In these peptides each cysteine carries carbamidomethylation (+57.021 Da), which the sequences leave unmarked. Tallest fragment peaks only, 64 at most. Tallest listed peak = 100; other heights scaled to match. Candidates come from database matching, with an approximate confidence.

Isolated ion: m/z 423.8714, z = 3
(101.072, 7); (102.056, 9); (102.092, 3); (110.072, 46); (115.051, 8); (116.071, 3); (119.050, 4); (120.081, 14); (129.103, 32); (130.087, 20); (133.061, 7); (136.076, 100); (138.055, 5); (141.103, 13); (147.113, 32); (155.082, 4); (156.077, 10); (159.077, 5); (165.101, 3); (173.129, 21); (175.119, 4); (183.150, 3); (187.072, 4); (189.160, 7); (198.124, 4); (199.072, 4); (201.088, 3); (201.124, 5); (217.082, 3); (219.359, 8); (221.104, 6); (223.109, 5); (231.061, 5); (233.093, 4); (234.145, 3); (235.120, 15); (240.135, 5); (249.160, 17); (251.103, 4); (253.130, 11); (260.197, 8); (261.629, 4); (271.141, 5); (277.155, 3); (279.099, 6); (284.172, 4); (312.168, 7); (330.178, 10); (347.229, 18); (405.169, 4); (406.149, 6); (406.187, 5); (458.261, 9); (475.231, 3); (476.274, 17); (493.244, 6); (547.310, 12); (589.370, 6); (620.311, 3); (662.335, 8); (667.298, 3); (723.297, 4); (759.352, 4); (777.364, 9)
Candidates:
* K[+114.0429]SYDDAESLK, firm
Modifications: a diglycine remnant of ubiquitin on K1
Formula: C53H84N14O22
Precursor mass error: +3.1 ppm
Bond coverage: 8 of 9
Source protein: DNA topoisomerase 2-beta (TOP2B, Q02880)
Location: 541-550
Observed mass: 1268.592 Da
Explained peaks: 147.11: y1, 260.20: y2, 347.23: y3, 476.27: y4, 547.31: y5, 662.34: y6, 777.36: y7, 330.18: b2, 493.24: b3, 723.30: b5, 129.10: y1-H2O, 130.09: y1-NH3, 458.26: y4-H2O, 759.35: y7-H2O, 312.17: b2-H2O, 475.23: b3-H2O, 159.08: int DA-CO, 173.13: int SL-CO, 187.07: int DA, 199.07: int ES-H2O, 201.09: int AE, 201.12: int SL, 217.08: int ES, 223.11: int SY-CO, 231.06: int DD, 233.09: int SY-H2O, 251.10: int SY, 279.10: int YD, 102.06: imm. E, 136.08: imm. Y

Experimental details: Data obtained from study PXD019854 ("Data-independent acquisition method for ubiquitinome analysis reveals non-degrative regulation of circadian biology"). The analysed material came from Homo sapiens. Sample conditions: strain: U2OS; material: cells; treatment: MG132 (proteasome inhibitor); dose: 10 µM; time: 4 h; medium: DMEM with 10% fetal bovine serum; extract: diGly (K-ε-GG) antibody enrichment; fraction: pool P2. Enzymatic digestion was performed using trypsin. The instrument was Q Exactive, and the fragmentation method was HCD.